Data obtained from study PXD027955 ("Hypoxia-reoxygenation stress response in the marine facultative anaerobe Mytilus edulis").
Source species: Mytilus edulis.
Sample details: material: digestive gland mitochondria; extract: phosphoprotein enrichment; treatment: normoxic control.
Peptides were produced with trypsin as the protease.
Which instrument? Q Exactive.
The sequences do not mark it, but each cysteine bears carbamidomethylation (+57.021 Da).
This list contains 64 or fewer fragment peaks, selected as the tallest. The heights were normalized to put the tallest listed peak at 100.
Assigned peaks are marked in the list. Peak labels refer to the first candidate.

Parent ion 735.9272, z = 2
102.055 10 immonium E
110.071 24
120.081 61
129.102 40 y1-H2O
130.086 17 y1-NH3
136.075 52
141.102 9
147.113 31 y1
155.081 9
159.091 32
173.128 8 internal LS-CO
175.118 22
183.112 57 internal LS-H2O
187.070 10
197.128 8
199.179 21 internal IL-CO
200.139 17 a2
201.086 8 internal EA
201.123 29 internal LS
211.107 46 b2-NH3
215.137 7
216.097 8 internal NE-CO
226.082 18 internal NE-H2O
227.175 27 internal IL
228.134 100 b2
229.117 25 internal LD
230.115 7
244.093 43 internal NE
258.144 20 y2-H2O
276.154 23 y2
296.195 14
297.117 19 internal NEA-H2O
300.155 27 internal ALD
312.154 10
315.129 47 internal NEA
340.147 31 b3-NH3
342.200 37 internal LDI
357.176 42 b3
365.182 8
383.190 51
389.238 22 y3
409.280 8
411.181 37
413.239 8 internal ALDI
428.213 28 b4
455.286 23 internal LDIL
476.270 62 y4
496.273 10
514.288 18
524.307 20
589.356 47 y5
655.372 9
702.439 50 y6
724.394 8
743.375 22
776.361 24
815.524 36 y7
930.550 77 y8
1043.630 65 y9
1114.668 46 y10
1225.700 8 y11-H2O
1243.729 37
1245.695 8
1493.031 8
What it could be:
1) LNEALDILLSLEK: 0.99
Mods: none
Precursor error: +3.9 ppm
Protein match: PSMD12 (MEDL_23146, A0A8S3RQD4)
Location: 46-58
Observed mass: 1469.840 Da